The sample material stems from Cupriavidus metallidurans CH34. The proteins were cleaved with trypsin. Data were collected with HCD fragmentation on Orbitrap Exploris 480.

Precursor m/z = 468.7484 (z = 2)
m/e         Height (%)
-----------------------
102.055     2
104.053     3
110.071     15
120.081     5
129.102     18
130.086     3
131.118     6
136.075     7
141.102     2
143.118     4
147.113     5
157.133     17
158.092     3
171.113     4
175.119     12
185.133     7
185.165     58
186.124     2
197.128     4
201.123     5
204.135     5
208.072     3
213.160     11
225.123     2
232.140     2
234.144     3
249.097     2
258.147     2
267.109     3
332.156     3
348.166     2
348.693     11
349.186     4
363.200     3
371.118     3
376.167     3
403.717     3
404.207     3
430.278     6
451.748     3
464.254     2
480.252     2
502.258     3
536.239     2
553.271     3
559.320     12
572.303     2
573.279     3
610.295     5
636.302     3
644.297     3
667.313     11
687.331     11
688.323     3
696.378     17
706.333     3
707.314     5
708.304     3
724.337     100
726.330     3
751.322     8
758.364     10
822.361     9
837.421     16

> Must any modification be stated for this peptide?
Nope.

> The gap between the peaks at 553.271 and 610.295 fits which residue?
Spacing 57.024 -> glycine (G), residue mass 57.021.

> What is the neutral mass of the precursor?
935.482 Da, the result of (m/z minus 1.00728) times 2.

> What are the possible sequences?
1) VLGGGGFSSR (0.99)

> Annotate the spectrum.
724.337 y8 | 185.165 a2 | 837.421 y9 | 175.119 y1 | 213.160 b2 | 667.313 y7 | 120.081 imm(F) | 610.295 y6 | 707.314 y8-17 | 349.186 y3 | 143.118 internal LG-28 | 171.113 internal LG | 706.333 y8-18 | 332.156 y3-17 | 553.271 y5 | 158.092 y1-17

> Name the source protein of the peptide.
Peptidase M16-like protein (Probable peptidase signal peptide protein) (Rmet_0283, Q1LRQ7), residues 306 to 315.

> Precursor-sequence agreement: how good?
The error is -0.2 ppm relative to the theoretical m/z of 468.7485.

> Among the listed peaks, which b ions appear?
b2.

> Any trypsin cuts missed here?
None present.